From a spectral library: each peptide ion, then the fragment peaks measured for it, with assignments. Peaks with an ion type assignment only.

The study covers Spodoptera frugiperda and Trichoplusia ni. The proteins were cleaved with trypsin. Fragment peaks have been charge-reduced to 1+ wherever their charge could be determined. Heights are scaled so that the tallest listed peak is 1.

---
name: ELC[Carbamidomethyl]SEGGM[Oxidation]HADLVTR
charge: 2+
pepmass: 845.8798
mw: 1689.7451
ms2:
  110.072: 0.08  # immonium H
  133.043: 0.91  # immonium C(cam)
  158.092: 0.04  # y1-17
  175.119: 0.36  # y1
  215.139: 0.64  # a2
  217.082: 0.05  # internal SE
  220.075: 0.07  # internal C[Carbamidomethyl]S-28
  225.123: 0.19  # b2-18
  230.059: 0.06  # internal C[Carbamidomethyl]S-18
  243.134: 0.18  # b2
  248.070: 0.10  # internal C[Carbamidomethyl]S
  259.140: 0.13  # y2-17
  276.166: 0.37  # y2
  359.102: 0.11  # internal C[Carbamidomethyl]SE-18
  375.235: 0.25  # y3
  377.112: 0.09  # internal C[Carbamidomethyl]SE
  385.154: 0.36  # b3-18
  403.164: 0.16  # b3
  472.188: 0.04  # b4-18
  488.319: 0.73  # y4
  603.347: 0.36  # y5
  674.383: 0.47  # y6
  811.442: 0.69  # y7
  894.479: 0.20  # y8-64
  951.501: 0.28  # y9-64
  958.474: 0.04  # y8
  1008.521: 1.00  # y10-64
  1015.497: 0.11  # y9
  1072.520: 0.46  # y10
  1137.565: 0.37  # y11-64
  1183.552: 0.06  # y11-18
  1201.564: 0.14  # y11
  1224.596: 0.73  # y12-64
  1288.594: 0.32  # y12
  1384.626: 0.69  # y13-64
  1431.598: 0.05  # y13-17
  1448.622: 0.32  # y13
Est. probability: 99%